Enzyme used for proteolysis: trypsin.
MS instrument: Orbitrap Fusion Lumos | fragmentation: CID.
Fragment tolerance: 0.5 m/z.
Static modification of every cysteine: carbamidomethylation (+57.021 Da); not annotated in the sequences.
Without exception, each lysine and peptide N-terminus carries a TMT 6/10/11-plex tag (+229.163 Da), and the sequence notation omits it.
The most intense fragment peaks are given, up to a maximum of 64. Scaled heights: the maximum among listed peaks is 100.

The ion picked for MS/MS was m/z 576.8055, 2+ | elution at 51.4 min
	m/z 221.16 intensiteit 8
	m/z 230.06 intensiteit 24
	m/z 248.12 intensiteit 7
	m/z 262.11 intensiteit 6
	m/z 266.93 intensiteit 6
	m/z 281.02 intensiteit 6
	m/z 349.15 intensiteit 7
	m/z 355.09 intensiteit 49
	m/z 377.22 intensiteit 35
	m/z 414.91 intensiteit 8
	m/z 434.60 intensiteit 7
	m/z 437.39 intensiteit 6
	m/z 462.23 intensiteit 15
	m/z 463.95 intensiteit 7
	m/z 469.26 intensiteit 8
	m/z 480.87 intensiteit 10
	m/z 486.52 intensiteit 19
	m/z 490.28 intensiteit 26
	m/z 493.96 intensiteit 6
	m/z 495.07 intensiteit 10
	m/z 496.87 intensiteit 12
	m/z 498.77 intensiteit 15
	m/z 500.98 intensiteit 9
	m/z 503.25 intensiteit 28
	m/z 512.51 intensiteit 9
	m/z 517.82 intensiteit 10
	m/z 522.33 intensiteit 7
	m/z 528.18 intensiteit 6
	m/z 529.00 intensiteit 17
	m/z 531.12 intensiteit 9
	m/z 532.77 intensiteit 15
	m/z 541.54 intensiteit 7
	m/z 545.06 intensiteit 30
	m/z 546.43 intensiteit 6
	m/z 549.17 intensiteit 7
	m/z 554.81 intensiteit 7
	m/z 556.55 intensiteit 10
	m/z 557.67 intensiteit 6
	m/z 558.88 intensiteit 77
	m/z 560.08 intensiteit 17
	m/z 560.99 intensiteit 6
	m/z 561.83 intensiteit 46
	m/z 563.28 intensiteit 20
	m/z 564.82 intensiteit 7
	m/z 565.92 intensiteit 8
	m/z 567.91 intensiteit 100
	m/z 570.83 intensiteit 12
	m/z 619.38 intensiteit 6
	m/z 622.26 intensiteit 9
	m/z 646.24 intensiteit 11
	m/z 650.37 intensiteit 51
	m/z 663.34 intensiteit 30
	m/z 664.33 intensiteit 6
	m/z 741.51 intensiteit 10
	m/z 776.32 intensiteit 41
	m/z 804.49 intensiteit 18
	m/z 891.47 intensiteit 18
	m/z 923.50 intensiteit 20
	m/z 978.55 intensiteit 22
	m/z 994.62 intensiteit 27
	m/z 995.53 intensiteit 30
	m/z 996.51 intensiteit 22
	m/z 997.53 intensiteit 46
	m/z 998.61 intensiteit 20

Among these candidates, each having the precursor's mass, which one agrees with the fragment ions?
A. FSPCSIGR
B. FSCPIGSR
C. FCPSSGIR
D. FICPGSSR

D: FICPGSSR.

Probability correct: 0.99
Fragment assignments:
262.11  y2
349.15  y3
503.25  y5
663.34  y6
776.32  y7
377.22  b1
490.28  b2
650.37  b3
804.49  b5
891.47  b6
978.55  b7
646.24  y6-NH3
567.91  precursor-H2O 2+
664.33  y6 isotope